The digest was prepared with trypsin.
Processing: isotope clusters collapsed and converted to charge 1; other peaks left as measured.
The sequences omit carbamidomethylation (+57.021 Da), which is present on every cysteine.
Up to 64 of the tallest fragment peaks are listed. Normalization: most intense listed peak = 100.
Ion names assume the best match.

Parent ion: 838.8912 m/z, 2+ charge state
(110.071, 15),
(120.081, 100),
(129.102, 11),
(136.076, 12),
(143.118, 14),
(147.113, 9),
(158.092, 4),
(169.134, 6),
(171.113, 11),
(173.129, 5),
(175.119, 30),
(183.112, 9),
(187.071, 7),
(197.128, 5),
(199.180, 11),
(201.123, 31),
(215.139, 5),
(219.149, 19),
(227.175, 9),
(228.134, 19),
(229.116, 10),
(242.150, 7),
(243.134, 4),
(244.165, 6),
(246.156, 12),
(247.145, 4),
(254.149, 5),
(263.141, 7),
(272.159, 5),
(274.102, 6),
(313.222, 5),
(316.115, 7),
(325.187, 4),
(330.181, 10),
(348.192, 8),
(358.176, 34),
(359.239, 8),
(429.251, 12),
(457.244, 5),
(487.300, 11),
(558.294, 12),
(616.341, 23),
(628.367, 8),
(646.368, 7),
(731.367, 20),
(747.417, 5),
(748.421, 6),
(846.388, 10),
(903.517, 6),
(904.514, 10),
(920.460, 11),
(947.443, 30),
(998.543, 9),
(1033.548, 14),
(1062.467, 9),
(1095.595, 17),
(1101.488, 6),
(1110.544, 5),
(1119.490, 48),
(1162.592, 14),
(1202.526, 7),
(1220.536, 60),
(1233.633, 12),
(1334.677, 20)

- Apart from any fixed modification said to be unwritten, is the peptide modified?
  The answer is yes: cyclisation to pyroglutamate on the N-terminus.

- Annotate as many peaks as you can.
  175.119 [y1+], 246.156 [y2+], 359.239 [y3+], 487.300 [y4+], 616.341 [y5+], 731.367 [y6+], 846.388 [y7+], 947.443 [y8+], 1062.467 [y9+], 1119.490 [y10+], 1220.536 [y11+], 358.176 [b3+], 457.244 [b4+], 558.294 [b5+], 158.092 [y1-NH3+], 1101.488 [y10-H2O+], 1202.526 [y11-H2O+], 183.112 [a2+], 330.181 [a3+], 429.251 [a4+], 173.129 [internal-VT-CO], 201.123 [internal-VT], 219.149 [internal-VF-CO], 242.150 [internal-QL], 247.145 [internal-VF], 274.102 [internal-TGD], 348.192 [internal-FVT], 120.081 [immonium F]

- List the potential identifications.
  1) [Gln->pyro-Glu]-QVFVTGDTDDEQLAR (high, 99%)

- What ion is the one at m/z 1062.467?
  The annotation at m/z 1062.467 is y9+, which stands for the last 9 residues (DTDDEQLAR), charge 1+.

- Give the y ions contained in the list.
  y1, y2, y3, y4, y5, y6, y7, y8, y9, y10 and y11.

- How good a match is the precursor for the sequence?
  Theoretical m/z 838.8917; mass error -0.7 ppm.

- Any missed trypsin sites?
  None present.